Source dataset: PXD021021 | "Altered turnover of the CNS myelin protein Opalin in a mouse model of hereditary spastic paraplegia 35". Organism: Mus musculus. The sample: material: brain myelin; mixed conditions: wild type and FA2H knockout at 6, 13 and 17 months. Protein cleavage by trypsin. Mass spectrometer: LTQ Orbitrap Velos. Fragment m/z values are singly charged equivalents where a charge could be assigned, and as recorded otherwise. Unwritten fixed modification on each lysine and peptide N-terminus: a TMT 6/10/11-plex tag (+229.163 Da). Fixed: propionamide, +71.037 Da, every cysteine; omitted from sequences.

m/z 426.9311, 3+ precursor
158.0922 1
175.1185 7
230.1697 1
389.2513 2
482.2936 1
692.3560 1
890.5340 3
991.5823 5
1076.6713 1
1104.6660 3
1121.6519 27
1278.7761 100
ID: KSSETLR
Est. probability: 90%
Precursor error: +0.4 ppm | Share of listed intensity explained: 81% | Cleavages seen: 4 of 6 | From protein: 2',3'-cyclic-nucleotide 3'-phosphodiesterase (Cnp, P16330)
Ion assignments:
| m/z | ion |
|---|---|
| 158.0922 | y(1)-NH3 |
| 175.1185 | y(1) |
| 230.1697 | cleaved tag |
| 389.2513 | y(3) |
| 692.3560 | y(6) |
| 890.5340 | b(4) |
| 991.5823 | b(5) |
| 1076.6713 | a(6) |
| 1104.6660 | b(6) |
| 1278.7761 | precursor |